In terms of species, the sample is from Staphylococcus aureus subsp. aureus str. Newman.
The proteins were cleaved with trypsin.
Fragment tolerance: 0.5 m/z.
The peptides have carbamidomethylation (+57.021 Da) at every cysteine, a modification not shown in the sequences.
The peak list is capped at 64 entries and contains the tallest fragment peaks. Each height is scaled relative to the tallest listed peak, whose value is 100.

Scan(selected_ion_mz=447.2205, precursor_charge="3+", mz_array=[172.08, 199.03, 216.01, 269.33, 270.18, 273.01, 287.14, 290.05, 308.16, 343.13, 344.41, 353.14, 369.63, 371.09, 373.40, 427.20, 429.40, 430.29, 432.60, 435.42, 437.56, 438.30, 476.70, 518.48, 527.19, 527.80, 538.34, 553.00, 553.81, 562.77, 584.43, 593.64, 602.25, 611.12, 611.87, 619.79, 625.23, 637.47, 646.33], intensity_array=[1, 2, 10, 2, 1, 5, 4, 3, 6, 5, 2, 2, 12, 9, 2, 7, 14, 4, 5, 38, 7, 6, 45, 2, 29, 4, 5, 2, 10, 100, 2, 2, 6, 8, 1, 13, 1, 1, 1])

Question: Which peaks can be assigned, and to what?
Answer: 562.77: y10++; 476.70: y8++; 527.19: y9++; 619.79: y11++; 369.63: y6++; 553.81: y10-H2O++; 216.01: b2; 371.09: b4-NH3; 611.12: y11-H2O++ or y11-NH3++; 427.20: y7++; 602.25: b6; 538.34: y4; 287.14: b3

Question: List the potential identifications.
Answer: TNATVDSLTDHR[+10.0083]
Reliability: 0.99

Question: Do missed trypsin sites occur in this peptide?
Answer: Missed cleavages: none.

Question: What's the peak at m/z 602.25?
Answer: The ion b6 gives the peak at m/z 602.25; it corresponds to the first 6 residues (TNATVD), charge 1+.

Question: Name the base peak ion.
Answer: The peak at m/z 562.77 belongs to y10++, i.e. the last 10 residues (ATVDSLTDHR), charge 2+.

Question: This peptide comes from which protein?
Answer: 3-phosphoshikimate 1-carboxyvinyltransferase (aroA, A6QH15), residues 379 to 390.